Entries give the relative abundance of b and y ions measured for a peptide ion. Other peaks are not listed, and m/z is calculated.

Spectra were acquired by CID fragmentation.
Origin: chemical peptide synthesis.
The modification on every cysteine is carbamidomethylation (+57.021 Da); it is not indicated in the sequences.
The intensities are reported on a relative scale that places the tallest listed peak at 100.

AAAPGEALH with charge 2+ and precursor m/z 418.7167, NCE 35
  143.081;16.0% (b2)
  156.077;1.0% (y1)
  214.119;41.0% (b3)
  311.171;2.0% (b4)
  312.161;72.0% (y6++)
  340.198;3.0% (y3)
  347.680;92.0% (y7++)
  383.198;4.0% (y8++)
  497.235;3.0% (b6)
  526.262;4.0% (y5)
  623.315;100.0% (y6)
  681.357;1.0% (b8)
  694.352;17.0% (y7)

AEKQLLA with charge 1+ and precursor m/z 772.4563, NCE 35
  329.182;3.0% (b3)
  444.282;4.0% (y4)
  457.241;14.0% (b4)
  570.325;35.0% (b5)
  572.377;12.0% (y5)
  683.409;100.0% (b6)
  701.419;2.0% (y6)

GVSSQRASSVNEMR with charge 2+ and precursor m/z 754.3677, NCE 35
  244.129;9.6% (b3)
  306.159;65.4% (y2)
  331.161;1.9% (b4)
  343.683;3.8% (b7++)
  430.715;25.0% (b9++)
  435.202;7.7% (y3)
  459.220;3.8% (b5)
  549.245;9.6% (y4)
  601.792;11.5% (b12++)
  615.321;13.5% (b6)
  632.807;7.7% (y11++)
  648.313;9.6% (y5)
  667.312;3.8% (b13++)
  676.323;11.5% (y12++)
  686.358;11.5% (b7)
  735.345;19.2% (y6)
  773.390;9.6% (b8)
  822.377;23.1% (y7)
  860.422;11.5% (b9)
  893.415;46.1% (y8)
  959.490;30.8% (b10)
  1073.533;11.5% (b11)
  1202.576;100.0% (b12)
  1333.616;19.2% (b13)
  1351.638;3.8% (y12)